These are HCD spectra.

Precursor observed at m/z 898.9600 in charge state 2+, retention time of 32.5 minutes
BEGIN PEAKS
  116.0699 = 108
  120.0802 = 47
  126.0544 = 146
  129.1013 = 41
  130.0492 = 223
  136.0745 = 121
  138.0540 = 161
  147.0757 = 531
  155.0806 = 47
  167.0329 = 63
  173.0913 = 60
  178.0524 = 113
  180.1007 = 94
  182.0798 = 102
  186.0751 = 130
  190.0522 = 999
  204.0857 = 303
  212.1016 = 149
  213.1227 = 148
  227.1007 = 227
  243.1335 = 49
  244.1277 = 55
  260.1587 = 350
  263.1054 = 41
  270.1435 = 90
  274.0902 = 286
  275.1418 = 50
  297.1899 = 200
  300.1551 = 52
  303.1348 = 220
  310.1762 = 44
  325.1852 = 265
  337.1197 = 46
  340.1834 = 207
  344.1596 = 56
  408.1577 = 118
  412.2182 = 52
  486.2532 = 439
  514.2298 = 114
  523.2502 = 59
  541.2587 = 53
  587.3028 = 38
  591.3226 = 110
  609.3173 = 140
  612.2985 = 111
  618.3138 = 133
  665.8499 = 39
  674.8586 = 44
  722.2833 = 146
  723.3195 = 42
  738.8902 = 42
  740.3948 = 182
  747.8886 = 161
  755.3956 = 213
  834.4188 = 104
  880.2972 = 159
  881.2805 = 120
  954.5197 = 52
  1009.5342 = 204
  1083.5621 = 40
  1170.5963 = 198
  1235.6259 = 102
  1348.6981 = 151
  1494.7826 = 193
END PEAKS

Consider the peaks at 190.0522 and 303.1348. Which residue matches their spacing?
The step is 113.0826; leucine or isoleucine (L/I) has residue mass 113.0841 and matches it.

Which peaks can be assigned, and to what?
147.0757 -> y1 +Q, 260.1587 -> y2 +I, 486.2532 -> y4 +PE, 587.3028 -> y5 +T, 755.3956 -> y7 +PA, 954.5197 -> y9 +AK, 1083.5621 -> y10 +E, 1170.5963 -> y11 +S, 1494.7826 -> y15, 747.8886 -> y15 2+, 190.0522 -> b1 +(+42.01)-M(+15.99), 303.1348 -> b2 +I, 514.2298 -> b5 +PGG, 130.0492 -> y1-NH3, 243.1335 -> y2-NH3, 738.8902 -> y15-H2O 2+, 275.1418 -> a2, 155.0806 -> internal PG, 173.0913 -> internal AT, 212.1016 -> internal PGG, 227.1007 -> internal PE, 270.1435 -> internal PAT, 297.1899 -> internal AKP, 325.1852 -> internal IPGG, 340.1834 -> internal PEI, 412.2182 -> internal PGGLS, 541.2587 -> internal PGGLSE, 609.3173 -> internal PATPEI

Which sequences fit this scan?
(+42.01)-M(+15.99)IPGGLSEAKPATPEIQ (prob. 99%)

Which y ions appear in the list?
y1, y2, y4, y5, y7, y9, y10, y11 and y15.

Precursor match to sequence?
Expected m/z 898.9586; deviation +1.6 ppm.

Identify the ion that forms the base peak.
You are looking at b1 at m/z 190.0522, which corresponds to the first residue (M), charge 1+.

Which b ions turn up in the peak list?
b1, b2 and b5.